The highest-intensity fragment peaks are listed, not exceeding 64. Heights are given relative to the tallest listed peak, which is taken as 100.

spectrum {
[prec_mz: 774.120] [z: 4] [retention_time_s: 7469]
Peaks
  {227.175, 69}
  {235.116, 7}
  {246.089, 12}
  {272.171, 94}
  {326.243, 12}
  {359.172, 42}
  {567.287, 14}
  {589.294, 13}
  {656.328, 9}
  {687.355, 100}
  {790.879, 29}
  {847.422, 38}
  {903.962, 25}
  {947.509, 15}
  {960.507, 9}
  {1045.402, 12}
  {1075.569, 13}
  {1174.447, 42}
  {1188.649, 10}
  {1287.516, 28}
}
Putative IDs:
  KNNEDVDDDELLIIDREEELEQTYR (good)
PTMs: none
Molecular formula: C129H205N35O53
Calculated monoisotopic mass: 3092.4422 Da
Share of listed intensity explained: 29%
Backbone bonds with an ion: 6 of 24
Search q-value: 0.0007
Protein match: Karyopherin beta, putative (PBANKA_1238800, A0A509ANR0)
Observed mass: 3092.451 Da
Fragment assignments: 567.287 = y4; 790.879 = y12 2+; 847.422 = y13 2+; 903.962 = y14 2+; 960.507 = y15 2+; 1045.402 = b9; 1174.447 = b10

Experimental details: Digestion of the proteins employed trypsin. Mass spectrometer: Q Exactive Plus.